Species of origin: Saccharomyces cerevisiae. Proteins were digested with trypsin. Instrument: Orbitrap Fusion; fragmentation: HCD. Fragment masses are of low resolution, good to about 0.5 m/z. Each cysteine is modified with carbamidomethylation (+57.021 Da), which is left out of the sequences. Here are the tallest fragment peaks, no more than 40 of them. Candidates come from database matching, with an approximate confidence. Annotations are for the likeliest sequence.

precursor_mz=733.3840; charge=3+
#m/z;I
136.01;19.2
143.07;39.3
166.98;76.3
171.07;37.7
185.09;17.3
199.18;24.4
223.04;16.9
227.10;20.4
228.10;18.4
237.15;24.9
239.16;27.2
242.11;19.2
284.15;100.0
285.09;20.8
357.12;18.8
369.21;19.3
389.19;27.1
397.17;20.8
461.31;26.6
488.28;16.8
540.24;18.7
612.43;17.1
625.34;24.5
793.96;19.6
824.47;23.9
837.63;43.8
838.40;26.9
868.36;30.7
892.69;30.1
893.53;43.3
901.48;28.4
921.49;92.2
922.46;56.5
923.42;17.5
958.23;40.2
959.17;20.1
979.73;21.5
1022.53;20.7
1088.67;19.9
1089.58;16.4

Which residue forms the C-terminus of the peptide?
Residue: lysine (K).

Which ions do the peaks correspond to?
389.19 y3; 488.28 y4; 625.34 y5; 824.47 y7; 921.49 y8; 461.31 y8^2+; 1022.53 y9; 793.96 y14^2+; 837.63 y15^2+; 901.48 y16^2+; 958.23 y17^2+; 171.07 b2; 284.15 b3; 397.17 b4; 143.07 a2; 612.43 y11^2+ or b6; 136.01 Imm-Y; 922.46 y8 iso1

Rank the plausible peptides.
GLILQSYEANSTPAQHVYAK[+8.0142]
Conf.: 0.99

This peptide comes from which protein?
NAD-dependent malic enzyme, mitochondrial (MAE1, P36013), residues 423 to 442.